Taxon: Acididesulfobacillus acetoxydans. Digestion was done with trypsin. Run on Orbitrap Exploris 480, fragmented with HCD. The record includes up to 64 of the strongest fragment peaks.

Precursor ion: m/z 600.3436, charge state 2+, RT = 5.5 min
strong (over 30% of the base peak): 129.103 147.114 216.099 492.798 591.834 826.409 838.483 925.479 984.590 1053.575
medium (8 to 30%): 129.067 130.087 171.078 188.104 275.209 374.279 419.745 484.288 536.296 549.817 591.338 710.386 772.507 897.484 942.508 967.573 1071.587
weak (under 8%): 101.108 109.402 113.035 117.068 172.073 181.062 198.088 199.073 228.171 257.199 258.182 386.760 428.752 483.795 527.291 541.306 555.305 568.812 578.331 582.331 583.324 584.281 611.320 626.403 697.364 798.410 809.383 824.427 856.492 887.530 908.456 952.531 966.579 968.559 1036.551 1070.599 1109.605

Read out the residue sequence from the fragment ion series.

Neutral mass 1198.673 Da (precursor m/z 600.3436, 2+).

Stepping through the y ions from the C-terminus, beginning from water plus a proton (19.018):
y1 147.114: +128.096 = K
y2 275.209: +128.095 = K
y3 374.279: +99.070 = V
y(n) 772.507: +398.228 = a gap, left open
y(n) 887.530: +115.023 = D
y(n) 984.590: +97.060 = P
From the last y ion up to MH+: 215.09 = tentatively N + T, or Q + S, order unknown

b series, reading in from the N-terminus, initial value a proton (1.007):
b2 216.099: +215.092 = tentatively N + T, or Q + S, order unknown
b(n) 584.281: +368.182 = a gap, left open
b(n) 697.364: +113.083 = L/I
b(n) 826.409: +129.045 = E
b(n) 925.479: +99.070 = V
b(n) 1053.575: +128.096 = K
(MH+ - H2O) less the final b ion: 128.09 = K

From b 584.281, y 772.507 and the neutral mass: 156.10 = R

That gives [215.092]PDRLEVKK; these steps do not settle the rest. Read L as L or I.

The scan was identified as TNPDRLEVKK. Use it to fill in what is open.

215.092: TN, 215.091 by calculation
Whole peptide: calculated 1198.667 Da, measured 1198.673.

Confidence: 99%
Annotation:
immonium K: 101.108
y1-H2O: 129.103
y1-NH3: 130.087
y1: 147.114
a2: 188.104
b2-H2O: 198.088
b2-NH3: 199.073
b2: 216.099
int. VK: 228.171
y2-H2O: 257.199
y2-NH3: 258.182
y2: 275.209
y3: 374.279
y6^2: 386.760
y8-H2O^2: 483.795
y8-NH3^2: 484.288
y8^2: 492.798
b9^2: 527.291
y9-NH3^2: 541.306
y9^2: 549.817
b5: 584.281
prec-H2O^2: 591.338
prec-NH3^2: 591.834
int. PDRLE: 611.320
b6: 697.364
int. PDRLEV: 710.386
y6: 772.507
a7: 798.410
b7-NH3: 809.383
b7: 826.409
y7: 887.530
a8: 897.484
b8-NH3: 908.456
b8: 925.479
y8-H2O: 966.579
y8: 984.590
b9-NH3: 1036.551
b9: 1053.575